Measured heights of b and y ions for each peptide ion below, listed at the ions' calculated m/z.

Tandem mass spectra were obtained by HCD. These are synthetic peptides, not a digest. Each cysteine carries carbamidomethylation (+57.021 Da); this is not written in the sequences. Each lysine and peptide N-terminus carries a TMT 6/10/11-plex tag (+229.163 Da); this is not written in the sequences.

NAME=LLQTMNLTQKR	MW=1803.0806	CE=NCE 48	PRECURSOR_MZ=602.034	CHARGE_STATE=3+
[175.12] 59 y1
[266.69] 2 y2^2
[330.72] 2 y3^2
[343.25] 100 b1
[437.79] 2 y5^2
[456.34] 75 b2
[532.38] 4 y2
[560.33] 4 y7^2
[584.40] 60 b3
[610.85] 2 y8^2
[660.44] 4 y3
[674.88] 3 y9^2
[685.44] 37 b4
[731.42] 5 y10^2
[761.48] 3 y4
[815.49] 5 b10^2
[816.49] 10 b5
[874.57] 3 y5
[930.53] 11 b6
[988.61] 5 y6
[1119.65] 4 y7
[1220.70] 5 y8

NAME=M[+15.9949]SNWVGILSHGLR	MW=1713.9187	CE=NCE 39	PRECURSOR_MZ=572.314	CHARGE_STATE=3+
[175.12] 19 y1
[241.65] 12 y4^2
[285.16] 9 y5^2
[288.20] 2 y2
[341.70] 8 y6^2
[345.22] 17 y3
[377.21] 10 b1
[426.76] 4 y8^2
[464.24] 4 b2
[482.28] 19 y4
[569.32] 49 y5
[578.28] 54 b3
[682.40] 51 y6
[764.36] 42 b4
[795.48] 11 y7
[852.51] 100 y8
[863.43] 5 b5
[920.45] 19 b6
[951.57] 13 y9
[1033.53] 3 b7

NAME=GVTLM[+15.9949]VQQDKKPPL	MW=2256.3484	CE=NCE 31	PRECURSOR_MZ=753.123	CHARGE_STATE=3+
[326.21] 57 y3
[520.87] 100 y5^2
[755.97] 14 y9^2
[966.58] 14 b11^2

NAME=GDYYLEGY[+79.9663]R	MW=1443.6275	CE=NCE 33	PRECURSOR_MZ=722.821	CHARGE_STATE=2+
[175.12] 55 y1
[287.19] 15 b1
[402.22] 100 b2
[418.15] 10 y2
[475.17] 79 y3
[565.28] 26 b3
[604.21] 11 y4
[717.30] 19 y5
[728.35] 61 b4
[841.43] 41 b5
[880.36] 15 y6
[970.47] 57 b6
[1027.49] 13 b7
[1043.42] 66 y7
[1158.45] 7 y8

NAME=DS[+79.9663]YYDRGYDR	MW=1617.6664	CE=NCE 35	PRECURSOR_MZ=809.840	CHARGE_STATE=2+
[175.12] 100 y1
[290.15] 3 y2
[333.67] 5 y5^2
[345.20] 64 b1
[510.23] 17 y4
[554.25] 2 y8^2
[666.33] 12 y5
[722.78] 9 b9^2
[953.35] 5 b5

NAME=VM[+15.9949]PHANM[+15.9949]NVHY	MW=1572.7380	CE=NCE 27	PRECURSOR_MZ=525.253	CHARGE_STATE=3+
[182.08] 8 y1
[319.14] 40 y2
[355.70] 25 b4^2
[391.22] 8 b5^2
[418.21] 2 y3
[448.24] 8 b6^2
[476.27] 10 b2
[521.75] 12 b7^2
[573.33] 2 b3
[578.78] 67 b8^2
[628.31] 100 b9^2
[679.29] 5 y5
[696.84] 10 b10^2
[710.39] 8 b4
[793.33] 15 y6
[864.37] 25 y7

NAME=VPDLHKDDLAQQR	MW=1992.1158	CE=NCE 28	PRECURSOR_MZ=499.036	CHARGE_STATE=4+
[175.12] 2 y1
[329.24] 6 b1
[383.58] 4 b6^3
[396.23] 4 b5^2
[421.92] 5 b7^3
[431.24] 3 y3
[447.25] 17 y9^3
[460.26] 15 b8^3
[484.94] 100 y10^3
[497.96] 6 b9^3
[502.27] 8 y4
[521.64] 3 b10^3
[541.32] 55 b3
[555.64] 3 y12^3
[601.84] 26 y8^2
[615.36] 7 y5
[654.40] 7 b4
[670.37] 5 y9^2
[730.38] 3 y6
[845.41] 4 y7

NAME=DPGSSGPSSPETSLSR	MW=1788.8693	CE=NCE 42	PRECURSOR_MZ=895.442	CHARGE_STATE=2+
[175.12] 31 y1
[262.15] 8 y2
[345.20] 100 b1
[375.24] 5 y3
[442.25] 5 b2
[462.27] 9 y4
[499.27] 10 b3
[563.31] 19 y5
[586.30] 10 b4
[673.34] 10 b5
[692.36] 1 y6
[730.36] 21 b6
[789.41] 15 y7
[827.41] 2 b7
[876.44] 5 y8
[914.44] 4 b8
[963.47] 3 y9
[1001.47] 5 b9
[1060.53] 5 y10
[1117.55] 6 y11
[1204.58] 4 y12
[1227.57] 1 b11
[1291.61] 2 y13
[1348.63] 3 y14
[1415.65] 5 b13
[1445.69] 19 y15

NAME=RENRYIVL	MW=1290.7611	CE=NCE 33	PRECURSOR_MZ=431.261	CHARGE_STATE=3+
[132.10] 79 y1
[193.64] 14 b1^2
[231.17] 34 y2
[258.16] 21 b2^2
[315.18] 7 b3^2
[393.23] 100 b4^2
[453.76] 17 y7^2
[474.76] 52 b5^2
[531.31] 93 b6^2
[580.84] 38 b7^2
[663.42] 3 y5
[777.46] 10 y6
[906.50] 3 y7

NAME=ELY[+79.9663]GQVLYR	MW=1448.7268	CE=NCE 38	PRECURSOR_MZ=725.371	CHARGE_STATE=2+
[175.12] 100 y1
[338.18] 34 y2
[359.21] 67 b1
[451.27] 28 y3
[472.30] 31 b2
[550.33] 12 y4
[678.39] 4 y5
[715.33] 23 b3
[735.41] 14 y6
[772.35] 14 b4
[900.41] 55 b5
[978.44] 9 y7
[999.47] 34 b6
[1091.53] 19 y8
[1112.56] 14 b7
[1275.62] 11 b8

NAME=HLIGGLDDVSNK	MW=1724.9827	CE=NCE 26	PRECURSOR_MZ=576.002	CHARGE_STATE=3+
[289.18] 3 y3^2
[325.71] 2 b4^2
[338.71] 2 y4^2
[354.22] 8 b5^2
[367.23] 2 b1
[376.28] 9 y1
[410.77] 5 b6^2
[468.28] 15 b7^2
[480.31] 6 b2
[490.32] 21 y2
[525.79] 100 b8^2
[567.30] 1 y9^2
[577.35] 71 y3
[593.40] 12 b3
[618.84] 8 b10^2
[650.42] 3 b4
[676.42] 6 y4
[707.44] 7 b5
[791.45] 6 y5
[820.52] 5 b6
[906.47] 6 y6
[935.55] 4 b7
[1050.58] 13 b8
[1149.65] 2 b9